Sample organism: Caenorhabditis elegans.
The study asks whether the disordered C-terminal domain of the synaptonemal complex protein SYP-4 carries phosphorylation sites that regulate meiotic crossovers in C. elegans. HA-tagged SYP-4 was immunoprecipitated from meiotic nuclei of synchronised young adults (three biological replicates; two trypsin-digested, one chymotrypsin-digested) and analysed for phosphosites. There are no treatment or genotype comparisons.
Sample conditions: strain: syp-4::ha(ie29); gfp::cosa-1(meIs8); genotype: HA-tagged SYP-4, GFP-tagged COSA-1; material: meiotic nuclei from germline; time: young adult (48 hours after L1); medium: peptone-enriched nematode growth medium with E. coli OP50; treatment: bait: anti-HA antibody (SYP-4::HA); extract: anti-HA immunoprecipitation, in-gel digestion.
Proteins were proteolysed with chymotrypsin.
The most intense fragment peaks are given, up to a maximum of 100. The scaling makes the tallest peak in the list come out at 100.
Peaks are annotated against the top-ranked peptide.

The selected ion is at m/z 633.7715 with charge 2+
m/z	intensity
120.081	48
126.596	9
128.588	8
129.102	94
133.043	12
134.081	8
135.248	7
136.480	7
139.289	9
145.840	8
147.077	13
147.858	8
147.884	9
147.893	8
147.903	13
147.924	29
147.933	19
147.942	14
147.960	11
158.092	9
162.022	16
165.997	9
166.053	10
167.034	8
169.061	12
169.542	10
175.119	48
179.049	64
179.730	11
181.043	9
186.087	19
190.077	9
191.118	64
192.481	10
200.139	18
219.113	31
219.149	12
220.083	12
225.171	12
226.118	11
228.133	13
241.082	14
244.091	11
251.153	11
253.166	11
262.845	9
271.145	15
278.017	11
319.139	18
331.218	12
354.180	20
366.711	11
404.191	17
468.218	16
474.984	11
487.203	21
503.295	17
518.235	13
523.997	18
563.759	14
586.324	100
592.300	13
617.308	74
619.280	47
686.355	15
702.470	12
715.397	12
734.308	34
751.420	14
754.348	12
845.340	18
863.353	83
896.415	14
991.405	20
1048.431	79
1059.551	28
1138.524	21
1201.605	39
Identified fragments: 175.12 (y1), 518.24 (y4), 619.28 (y5), 734.31 (y6), 991.41 (y8), 1048.43 (y9), 219.11 (b2), 404.19 (b4), 863.35 (b8), 158.09 (y1-NH3), 487.20 (y8-H2O^2), 845.34 (b8-H2O), 191.12 (a2), 120.08 (F immonium)
Shortlist:
#1 AFGQEDTNNDR [0.99]
Monoisotopic mass: 1265.5273 Da; Precursor mass error: +0.9 ppm; Intensity explained: 32%; Backbone bonds with an ion: 8 of 10; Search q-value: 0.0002; Specificity: one end was not made by the enzyme